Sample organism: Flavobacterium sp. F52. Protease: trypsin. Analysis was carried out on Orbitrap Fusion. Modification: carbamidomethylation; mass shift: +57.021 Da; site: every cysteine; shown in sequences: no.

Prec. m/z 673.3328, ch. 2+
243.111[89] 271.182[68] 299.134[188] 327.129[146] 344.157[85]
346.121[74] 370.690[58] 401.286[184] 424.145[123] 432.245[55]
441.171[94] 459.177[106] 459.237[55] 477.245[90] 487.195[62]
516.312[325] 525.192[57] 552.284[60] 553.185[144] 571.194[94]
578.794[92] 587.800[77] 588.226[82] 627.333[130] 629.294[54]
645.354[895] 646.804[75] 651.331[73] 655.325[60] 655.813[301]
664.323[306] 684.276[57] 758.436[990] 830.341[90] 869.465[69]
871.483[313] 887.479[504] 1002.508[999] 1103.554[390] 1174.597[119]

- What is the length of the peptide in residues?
  Residue count: 12.

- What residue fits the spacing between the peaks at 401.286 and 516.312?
  The distance between the peaks is 115.026, which fits the residue mass of aspartate (D), 115.027.

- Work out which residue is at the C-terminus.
  R, arginine.

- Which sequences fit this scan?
  GNATDELEDILR
Posterior probability: 99%

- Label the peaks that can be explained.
  401.286 [y(3)], 516.312 [y(4)], 645.354 [y(5)], 758.436 [y(6)], 887.479 [y(7)], 1002.508 [y(8)], 1103.554 [y(9)], 552.284 [y(9)^2], 1174.597 [y(10)], 587.800 [y(10)^2], 243.111 [b(3)], 344.157 [b(4)], 459.177 [b(5)], 588.226 [b(6)], 830.341 [b(8)], 869.465 [y(7)-H2O], 578.794 [y(10)-H2O^2], 327.129 [b(4)-NH3], 441.171 [b(5)-H2O], 571.194 [b(6)-NH3], 684.276 [b(7)-NH3], 664.323 [p-H2O^2], 346.121 [internal TDE]

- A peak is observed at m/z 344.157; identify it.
  Peak at m/z 344.157, assigned b(4): the first 4 residues (GNAT), charge 1+.

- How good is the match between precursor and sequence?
  Error -0.8 ppm vs. calculated m/z 673.3333.